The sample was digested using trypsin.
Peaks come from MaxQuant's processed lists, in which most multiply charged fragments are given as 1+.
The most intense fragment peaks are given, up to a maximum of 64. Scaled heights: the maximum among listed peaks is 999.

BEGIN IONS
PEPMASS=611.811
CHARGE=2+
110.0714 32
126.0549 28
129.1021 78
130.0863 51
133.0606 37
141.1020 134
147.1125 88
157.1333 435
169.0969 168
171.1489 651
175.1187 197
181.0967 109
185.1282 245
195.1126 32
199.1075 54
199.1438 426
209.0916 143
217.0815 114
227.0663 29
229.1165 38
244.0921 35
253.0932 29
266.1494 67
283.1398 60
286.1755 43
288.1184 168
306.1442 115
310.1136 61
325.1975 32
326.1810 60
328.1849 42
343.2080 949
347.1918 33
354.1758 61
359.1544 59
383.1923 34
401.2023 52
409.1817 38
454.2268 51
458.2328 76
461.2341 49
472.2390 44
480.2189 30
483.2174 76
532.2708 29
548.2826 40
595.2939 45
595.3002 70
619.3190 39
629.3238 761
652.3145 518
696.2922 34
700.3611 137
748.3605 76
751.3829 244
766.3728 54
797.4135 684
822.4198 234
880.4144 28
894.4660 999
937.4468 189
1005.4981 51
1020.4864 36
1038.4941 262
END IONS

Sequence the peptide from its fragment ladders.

The precursor is at m/z 611.811, its charge is 2+, and its neutral mass is 1221.607 Da.

Beginning at water plus a proton (19.018), read the y ions from the C-terminus:
y1 175.1187: +156.1009 = R
y3 343.2080: +168.0893 = a gap that could be A + P
y4 458.2328: +115.0248 = D
y5 595.2939: +137.0611 = H
y6 652.3145: +57.0206 = G
y7 751.3829: +99.0684 = V
y8 822.4198: +71.0369 = A
y9 937.4468: +115.0270 = D
y10 1038.4941: +101.0473 = T
From the last y ion to the whole peptide (MH+): 184.12 = a gap that could be A + L/I

b series, N-terminal end first, starting from the mass of a proton (1.007):
b2 185.1282: +184.1209 = a gap that could be A + L/I
b3 286.1755: +101.0473 = T
b4 401.2023: +115.0268 = D
b5 472.2390: +71.0367 = A
b 880.4144: +408.1754 = residues not identified by this step
Last b ion to MH+ minus water: 324.19 = residues not identified by this step

What the steps support is {184.1209}TDAVGHD{168.0893}R; they leave the rest open.

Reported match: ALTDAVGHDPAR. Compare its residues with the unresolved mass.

- AL: calculated 184.121, observed 184.1209
- PA: calculated 168.090, observed 168.0893
The peptide's calculated mass is 1221.610 Da.

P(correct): 99%
Labelled peaks:
  175.1187 y1
  343.2080 y3
  458.2328 y4
  595.2939 y5
  652.3145 y6
  751.3829 y7
  822.4198 y8
  937.4468 y9
  1038.4941 y10
  185.1282 b2
  286.1755 b3
  401.2023 b4
  472.2390 b5
  880.4144 b9
  325.1975 y3-H2O
  326.1810 y3-NH3
  1020.4864 y10-H2O
  454.2268 b5-H2O
  157.1333 a2
  288.1184 TDA internal
  310.1136 GHD internal
  409.1817 VGHD internal
  110.0714 immonium H